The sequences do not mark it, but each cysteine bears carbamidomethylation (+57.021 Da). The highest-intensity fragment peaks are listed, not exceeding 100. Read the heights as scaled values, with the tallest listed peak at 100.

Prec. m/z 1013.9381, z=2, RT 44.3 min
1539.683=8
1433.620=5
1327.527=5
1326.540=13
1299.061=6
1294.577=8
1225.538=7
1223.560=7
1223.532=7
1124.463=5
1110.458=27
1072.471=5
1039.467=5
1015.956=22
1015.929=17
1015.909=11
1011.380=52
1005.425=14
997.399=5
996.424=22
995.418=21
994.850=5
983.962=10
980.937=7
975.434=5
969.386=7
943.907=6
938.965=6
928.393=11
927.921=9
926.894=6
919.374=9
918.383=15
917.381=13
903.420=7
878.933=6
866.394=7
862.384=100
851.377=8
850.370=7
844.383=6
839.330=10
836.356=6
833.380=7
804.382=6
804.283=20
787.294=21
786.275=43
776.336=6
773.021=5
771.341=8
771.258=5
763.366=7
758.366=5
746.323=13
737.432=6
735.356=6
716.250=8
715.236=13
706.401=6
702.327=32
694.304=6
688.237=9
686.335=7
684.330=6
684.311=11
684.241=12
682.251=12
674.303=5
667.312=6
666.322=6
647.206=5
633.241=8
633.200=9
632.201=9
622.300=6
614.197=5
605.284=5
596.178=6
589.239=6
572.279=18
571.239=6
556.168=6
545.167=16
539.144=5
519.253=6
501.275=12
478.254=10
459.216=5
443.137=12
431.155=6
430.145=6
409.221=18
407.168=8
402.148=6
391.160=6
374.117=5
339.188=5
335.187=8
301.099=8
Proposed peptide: SSEPSTLSNEEYMYAYR
Confidence: very high
Could also be: -
Modified residues: none | Calculated mass: 2025.8626 Da | Bonds covered: 10 of 16 | Protein's organism: Homo sapiens | Observed mass: 2025.862 Da | Residues the ladder does not order: P4-S5, S8-N9, Y12-M13, A15-R17
Fragment matches:
mz,ion
409.221,y3
571.239,b6-H2O
572.279,y4
589.239,b6
684.311,b7-H2O
702.327,b7
771.341,b8-H2O
862.384,y14(2+)
866.394,y6
903.420,b9
918.383,y15-NH3(2+)
926.894,y15(2+)
995.418,y7
996.424,y7 M+1
1005.425,parent-NH3(2+)
1124.463,y8
1539.683,y12

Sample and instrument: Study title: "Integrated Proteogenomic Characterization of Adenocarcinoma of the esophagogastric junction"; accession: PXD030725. The sample was prepared from Homo sapiens. Sample details: material: esophagogastric junction tissue. Digestion enzyme: trypsin. What were the spectra measured on? autoflex.